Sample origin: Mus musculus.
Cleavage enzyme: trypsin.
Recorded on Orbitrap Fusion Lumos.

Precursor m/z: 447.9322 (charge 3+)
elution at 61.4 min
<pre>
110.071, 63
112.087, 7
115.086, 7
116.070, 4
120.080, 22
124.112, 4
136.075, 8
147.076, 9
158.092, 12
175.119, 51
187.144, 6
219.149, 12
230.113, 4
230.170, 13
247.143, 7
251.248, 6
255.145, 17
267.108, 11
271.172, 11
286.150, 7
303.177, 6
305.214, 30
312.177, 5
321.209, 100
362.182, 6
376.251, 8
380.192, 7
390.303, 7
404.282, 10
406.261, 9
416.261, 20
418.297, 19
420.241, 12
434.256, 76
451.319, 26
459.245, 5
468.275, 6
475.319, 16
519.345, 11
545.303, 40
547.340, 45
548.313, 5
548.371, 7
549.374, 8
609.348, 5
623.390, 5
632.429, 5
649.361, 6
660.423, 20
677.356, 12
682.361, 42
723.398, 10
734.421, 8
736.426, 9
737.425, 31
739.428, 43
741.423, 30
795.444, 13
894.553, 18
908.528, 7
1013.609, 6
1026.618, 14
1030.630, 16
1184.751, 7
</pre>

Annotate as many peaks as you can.
y1 175.119
y2 303.177
y3 416.261
y4 545.303
y5 682.361
y6 795.444
y7 908.528
b1 434.256
b2 547.340
b3 660.423
y1-NH3 158.092
y2-NH3 286.150
a1 406.261
a2 519.345
a3 632.429
int LHE-H2O 362.182
int LHE 380.192
imm. H 110.071
imm. R-NH3 112.087
intact tag 305.214

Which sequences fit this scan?
(tmtpro)-EILHEIQR
Confidence in the match: confident, 99%

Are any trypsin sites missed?
Zero.

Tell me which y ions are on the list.
y1, y2, y3, y4, y5, y6 and y7.

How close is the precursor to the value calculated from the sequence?
Using the theoretical m/z of 447.9318, one obtains an error of +0.8 ppm.

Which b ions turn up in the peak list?
b1, b2 and b3.